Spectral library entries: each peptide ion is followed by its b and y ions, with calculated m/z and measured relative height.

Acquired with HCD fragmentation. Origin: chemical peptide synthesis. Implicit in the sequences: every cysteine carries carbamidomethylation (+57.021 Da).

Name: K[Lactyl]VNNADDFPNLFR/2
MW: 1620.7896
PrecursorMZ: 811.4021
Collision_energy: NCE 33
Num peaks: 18
175.12 27 y1
300.19 25 b2
322.19 16 y2
414.23 15 b3
435.27 6 y3
528.28 6 b4
549.31 7 y4
599.31 9 b5
646.37 69 y5
714.34 1 b6
793.44 92 y6
829.37 2 b7
908.46 43 y7
1023.49 53 y8
1094.53 38 y9
1208.57 30 y10
1322.61 100 y11
1421.68 14 y12

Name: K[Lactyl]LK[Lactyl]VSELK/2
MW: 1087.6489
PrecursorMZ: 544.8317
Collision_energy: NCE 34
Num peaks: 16
147.11 21 y1
260.20 30 y2
314.21 23 b2
350.72 1 b5 2+
388.23 3 y6 2+
389.24 4 y3
444.77 3 y7 2+
476.27 38 y4
514.32 41 b3
575.34 38 y5
613.39 8 b4
700.42 2 b5
775.46 100 y6
829.47 4 b6
888.54 41 y7
942.55 1 b7

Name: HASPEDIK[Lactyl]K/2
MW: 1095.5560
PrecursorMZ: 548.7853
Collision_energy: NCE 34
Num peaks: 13
147.11 72 y1
209.10 100 b2
296.14 23 b3
347.23 72 y2
460.31 19 y3
522.23 4 b5
575.34 11 y4
637.26 31 b6
750.34 25 b7
801.44 42 y6
888.47 63 y7
950.46 13 b8
959.50 38 y8

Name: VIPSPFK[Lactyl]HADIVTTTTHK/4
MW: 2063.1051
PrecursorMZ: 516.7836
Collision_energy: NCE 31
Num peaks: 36
147.11 100 y1
193.11 3 y3 2+
213.16 65 b2
243.64 2 y4 2+
284.17 18 y2
294.16 7 y5 2+
310.21 3 b3
339.19 8 y9 3+
344.68 8 y6 2+
385.22 20 y3
394.22 10 y7 2+
450.76 1 y8 2+
475.26 5 y12 3+
486.27 14 y4
493.27 3 b13 3+
494.30 1 b5
508.27 58 y9 2+
543.79 2 y10 2+
556.63 10 y14 3+
582.81 2 b10 2+
585.64 5 y15 3+
587.31 21 y5
612.32 11 y11 2+
617.99 60 y16 3+
639.35 2 b11 2+
688.36 30 y6
712.38 2 y12 2+
785.91 1 y13 2+
787.43 13 y7
834.44 42 y14 2+
841.48 1 b7
877.96 11 y15 2+
900.51 3 y8
1015.54 6 y9
1164.60 4 b10
1223.64 5 y11

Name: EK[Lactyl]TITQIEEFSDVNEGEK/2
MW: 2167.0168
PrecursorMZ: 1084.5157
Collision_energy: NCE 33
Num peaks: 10
147.11 34 y1
330.17 69 b2
431.21 67 b3
576.26 78 y5
790.36 39 y7
877.39 37 y8
1024.46 28 y9
1153.50 35 y10
1282.54 100 y11
1624.73 43 y14

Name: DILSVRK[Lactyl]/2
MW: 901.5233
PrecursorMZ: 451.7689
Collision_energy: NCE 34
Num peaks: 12
229.12 11 b2
337.71 13 y5 2+
342.20 2 b3
375.24 31 y2
394.26 3 y6 2+
429.23 17 b4
474.30 90 y3
528.30 12 b5
561.34 4 y4
674.42 100 y5
684.40 2 b6
787.50 1 y6

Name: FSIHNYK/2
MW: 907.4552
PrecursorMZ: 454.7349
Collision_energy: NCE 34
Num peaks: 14
147.11 94 y1
235.11 27 b2
243.13 16 b4 2+
281.14 25 y4 2+
310.18 18 y2
337.68 15 y5 2+
348.19 17 b3
381.20 17 y6 2+
424.22 71 y3
485.25 7 b4
561.28 100 y4
599.29 5 b5
674.36 35 y5
761.39 59 y6

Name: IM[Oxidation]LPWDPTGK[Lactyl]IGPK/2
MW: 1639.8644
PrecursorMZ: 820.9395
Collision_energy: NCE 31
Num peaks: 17
147.11 14 y1
244.17 8 y2
261.13 100 b2
301.19 18 y3
374.21 32 b3
414.27 16 y4
634.34 11 y11 2+
657.34 2 b5
671.41 6 y6
690.88 2 y12 2+
772.37 7 b6
869.51 70 y8
984.54 3 y9
1170.62 2 y10
1267.67 42 y11
1380.75 13 y12
1527.79 1 y13

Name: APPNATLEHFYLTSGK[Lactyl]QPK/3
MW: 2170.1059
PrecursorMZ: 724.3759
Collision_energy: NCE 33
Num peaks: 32
147.11 10 y1
169.10 42 b2
244.17 54 y2
266.15 2 b3
372.22 7 y3
380.19 5 b4
409.22 2 y7 2+
451.23 2 b5
466.24 4 b9 2+
539.77 1 b10 2+
547.30 2 y9 2+
552.28 2 b6
572.34 4 y4
621.30 1 b11 2+
629.36 14 y5
689.36 8 y11 2+
716.39 23 y6
753.88 2 y12 2+
794.40 3 b8
817.44 45 y7
860.95 6 y14 2+
896.47 8 y15 2+
930.53 18 y8
931.46 13 b9
953.49 12 y16 2+
1002.02 100 y17 2+
1050.54 3 y18 2+
1093.59 50 y9
1240.66 27 y10
1377.72 21 y11
1506.76 12 y12
1619.84 4 y13

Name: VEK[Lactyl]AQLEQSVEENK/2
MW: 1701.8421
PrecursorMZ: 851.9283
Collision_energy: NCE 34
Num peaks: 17
147.11 33 y1
229.12 43 b2
261.16 56 y2
390.20 22 y3
429.23 100 b3
500.27 21 b4
519.24 44 y4
618.31 30 y5
628.33 8 b5
705.34 48 y6
741.41 9 b6
833.40 29 y7
962.44 65 y8
1075.53 74 y9
1203.59 36 y10
1274.62 70 y11
1474.74 16 y12

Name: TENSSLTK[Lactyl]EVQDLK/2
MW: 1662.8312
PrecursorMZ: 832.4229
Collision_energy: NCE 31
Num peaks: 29
147.11 43 y1
231.10 100 b2
260.20 41 y2
345.14 27 b3
375.22 37 y3
432.17 17 b4
466.26 4 y7 2+
467.23 2 b8 2+
503.28 38 y4
519.20 6 b5
573.32 2 y9 2+
602.35 43 y5
632.29 6 b6
702.83 1 b12 2+
717.38 6 y12 2+
731.39 53 y6
733.34 1 b7
759.37 1 b13 2+
931.51 49 y7
933.45 2 b8
1032.56 80 y8
1062.49 2 b9
1145.64 45 y9
1161.56 3 b10
1232.67 36 y10
1289.62 1 b11
1319.71 28 y11
1433.75 16 y12
1517.73 1 b13